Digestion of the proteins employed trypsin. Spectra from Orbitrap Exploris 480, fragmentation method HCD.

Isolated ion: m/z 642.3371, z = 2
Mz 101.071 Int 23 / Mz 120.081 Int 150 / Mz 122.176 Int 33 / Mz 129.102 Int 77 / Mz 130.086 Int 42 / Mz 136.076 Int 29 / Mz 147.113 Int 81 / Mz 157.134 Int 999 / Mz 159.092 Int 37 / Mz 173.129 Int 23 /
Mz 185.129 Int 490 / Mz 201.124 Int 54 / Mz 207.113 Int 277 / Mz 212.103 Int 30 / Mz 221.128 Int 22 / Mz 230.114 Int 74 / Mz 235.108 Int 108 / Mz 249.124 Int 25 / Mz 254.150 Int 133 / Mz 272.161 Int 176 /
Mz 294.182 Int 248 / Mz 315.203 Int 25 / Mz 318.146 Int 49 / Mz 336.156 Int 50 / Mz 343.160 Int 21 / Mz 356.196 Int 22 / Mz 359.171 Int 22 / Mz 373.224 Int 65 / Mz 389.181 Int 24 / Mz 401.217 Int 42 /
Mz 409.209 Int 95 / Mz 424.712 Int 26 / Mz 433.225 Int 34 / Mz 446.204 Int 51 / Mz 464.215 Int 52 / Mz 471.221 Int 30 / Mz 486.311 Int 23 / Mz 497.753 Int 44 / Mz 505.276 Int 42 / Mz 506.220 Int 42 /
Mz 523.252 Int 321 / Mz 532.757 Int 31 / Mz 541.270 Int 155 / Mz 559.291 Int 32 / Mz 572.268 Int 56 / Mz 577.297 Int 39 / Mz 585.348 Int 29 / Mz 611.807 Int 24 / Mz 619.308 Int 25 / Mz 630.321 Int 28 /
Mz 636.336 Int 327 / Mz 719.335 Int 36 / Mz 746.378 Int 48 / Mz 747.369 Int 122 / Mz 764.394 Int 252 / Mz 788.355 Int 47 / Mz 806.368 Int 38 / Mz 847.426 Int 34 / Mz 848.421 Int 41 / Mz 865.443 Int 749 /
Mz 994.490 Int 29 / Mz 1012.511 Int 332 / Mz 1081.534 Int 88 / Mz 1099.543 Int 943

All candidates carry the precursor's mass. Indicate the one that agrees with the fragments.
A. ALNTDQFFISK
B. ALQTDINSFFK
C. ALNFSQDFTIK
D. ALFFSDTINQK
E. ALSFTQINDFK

E
How many b and y ions match? 3 for A, 4 for B, 3 for C, 3 for D and 12 for E.

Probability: 0.99
Interpreted peaks: y1 147.113 | y2 294.182 | y3 409.209 | y4 523.252 | y5 636.336 | y6 764.394 | y7 865.443 | y7++ 433.225 | y8 1012.511 | y9 1099.543 | b2 185.129 | b3 272.161 | y1-H2O 129.102 | y1-NH3 130.086 | y4-NH3 506.220 | y5-NH3 619.308 | y6-H2O 746.378 | y6-NH3 747.369 | y7-H2O 847.426 | y7-NH3 848.421 | y7-NH3++ 424.712 | y8-H2O++ 497.753 | y9-H2O 1081.534 | y9-H2O++ 541.270 | b3-H2O 254.150 | b4-H2O 401.217 | b6-H2O 630.321 | a2 157.134 | LS-CO internal 173.129 | LS internal 201.124 | SF-CO internal 207.113 | TQ-H2O internal 212.103 | FT-CO internal 221.128 | TQ internal 230.114 | SF internal 235.108 | FT internal 249.124 | SFT-H2O internal 318.146 | SFT internal 336.156 | IND internal 343.160 | QIN internal 356.196 | SFTQ internal 464.215 | QIND internal 471.221 | imm. Q 101.071 | imm. F 120.081